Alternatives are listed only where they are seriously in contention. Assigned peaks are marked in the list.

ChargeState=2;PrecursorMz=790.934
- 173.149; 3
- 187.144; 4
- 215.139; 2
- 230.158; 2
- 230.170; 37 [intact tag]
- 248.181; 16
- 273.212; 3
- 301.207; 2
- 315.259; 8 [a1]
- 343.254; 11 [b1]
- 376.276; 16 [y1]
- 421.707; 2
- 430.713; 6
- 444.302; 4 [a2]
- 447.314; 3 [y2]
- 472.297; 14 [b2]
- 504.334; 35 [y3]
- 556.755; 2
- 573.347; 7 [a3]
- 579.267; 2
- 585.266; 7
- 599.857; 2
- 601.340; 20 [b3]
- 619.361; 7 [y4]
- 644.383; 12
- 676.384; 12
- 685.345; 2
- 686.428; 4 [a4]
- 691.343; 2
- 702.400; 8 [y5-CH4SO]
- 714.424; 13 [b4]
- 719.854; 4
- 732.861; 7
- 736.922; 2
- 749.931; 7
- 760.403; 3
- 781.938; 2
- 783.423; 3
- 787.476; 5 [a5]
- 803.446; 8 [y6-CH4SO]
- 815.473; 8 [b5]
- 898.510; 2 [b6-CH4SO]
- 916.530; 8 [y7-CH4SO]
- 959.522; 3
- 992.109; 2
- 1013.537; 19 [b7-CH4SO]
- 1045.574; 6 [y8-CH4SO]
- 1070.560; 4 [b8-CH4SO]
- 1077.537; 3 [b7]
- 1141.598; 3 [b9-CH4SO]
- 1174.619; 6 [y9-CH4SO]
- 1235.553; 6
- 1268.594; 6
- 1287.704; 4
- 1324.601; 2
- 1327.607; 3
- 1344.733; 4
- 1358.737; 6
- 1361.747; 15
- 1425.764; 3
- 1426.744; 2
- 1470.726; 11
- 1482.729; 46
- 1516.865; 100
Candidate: [TMT6plex]-LEELTM[Oxidation]DGAK[TMT6plex]
Confidence: almost certain
Modifications: a TMT 6/10/11-plex tag on the N-terminus, oxidation on M6 and a TMT 6/10/11-plex tag on K10
Formula: C62[13C]8H119N13[15N]2O23S
Bonds covered: 9 of 9
Neutral mass: 1579.853 Da

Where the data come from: The sample was obtained from Canis lupus familiaris. Recorded for this sample: strain: MDCK-II. The protein sample was treated with trypsin for digestion. MS used: Orbitrap Fusion Lumos.